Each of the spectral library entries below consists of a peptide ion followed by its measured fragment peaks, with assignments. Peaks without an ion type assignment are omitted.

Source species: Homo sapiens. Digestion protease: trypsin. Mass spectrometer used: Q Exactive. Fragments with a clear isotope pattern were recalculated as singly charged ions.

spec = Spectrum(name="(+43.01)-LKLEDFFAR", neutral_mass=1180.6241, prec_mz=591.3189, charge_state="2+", mz=[120.081,129.102,158.093,175.119,229.130,242.186,243.133,246.156,268.165,285.192,358.161,371.228,376.197,393.224,398.276,504.761,540.293,655.318,766.344,784.361,897.445,1025.541], rel=[90,1000,12,104,22,147,12,14,70,12,12,13,26,33,30,27,278,171,46,441,836,151], ion=["immonium F","a1","y1-NH3","y1","y2-NH3","int KL","int LE","y2","b2-NH3","b2","int LED","int KLE","y3-NH3","y3","b3","y8-NH3^2","y4","y5","y6-H2O","y6","y7","y8"])
Estimated probability: 0.90

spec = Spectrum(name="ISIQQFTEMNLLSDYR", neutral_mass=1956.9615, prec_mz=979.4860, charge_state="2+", mz=[101.072,120.081,136.076,173.129,175.119,183.113,201.124,242.150,257.125,296.198,329.181,338.182,370.209,442.266,453.209,540.240,653.327,766.403,814.383,880.453,1011.490,1140.541,1241.586,1388.650,1499.666,1516.693], rel=[221,167,91,250,212,79,316,244,161,194,128,1000,89,50,52,210,243,131,45,308,471,201,888,837,125,138], ion=["immonium Q","immonium F","immonium Y","a2","y1","b2-H2O","b2","int IQ","int QQ","b3-H2O","int SIQ","y2","int IQQ","b4","y3","y4","y5","y6","y13-NH3^2","y7","y8","y9","y10","y11","y12-NH3","y12"])
Estimated probability: 0.99

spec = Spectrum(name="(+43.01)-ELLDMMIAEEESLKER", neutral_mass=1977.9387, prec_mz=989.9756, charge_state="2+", mz=[102.055,104.053,145.061,173.056,175.119,258.145,286.140,304.161,342.202,399.225,432.257,514.251,632.370,645.292,761.411,890.445,1019.495,1090.539,1203.610,1334.647,1465.694,1580.703], rel=[97,90,61,676,90,58,804,50,575,166,82,789,99,226,85,205,312,1000,386,429,177,160], ion=["immonium E","immonium M","a1","b1","y1","a2","b2","y2","int LLD","b3","y3","b4","y5","b5","y6","y7","y8","y9","y10","y11","y12","y13"])
Estimated probability: 0.90

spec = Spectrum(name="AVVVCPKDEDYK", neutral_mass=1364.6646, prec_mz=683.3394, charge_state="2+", mz=[129.103,130.087,136.076,143.118,147.113,171.113,171.149,199.145,203.085,226.155,270.182,310.177,554.246,585.253,669.273,748.317,894.423,997.432,1096.499,1195.572], rel=[318,127,757,771,260,1000,238,151,131,178,632,609,135,383,130,260,836,878,522,448], ion=["y1-H2O","y1-NH3","immonium Y","a2","y1","b2","int VV-CO","int VV","int VC","int PK","b3","y2","y4","int PKDED","y5","int PKDEDY","y7","y8","y9","y10"])
Estimated probability: 0.99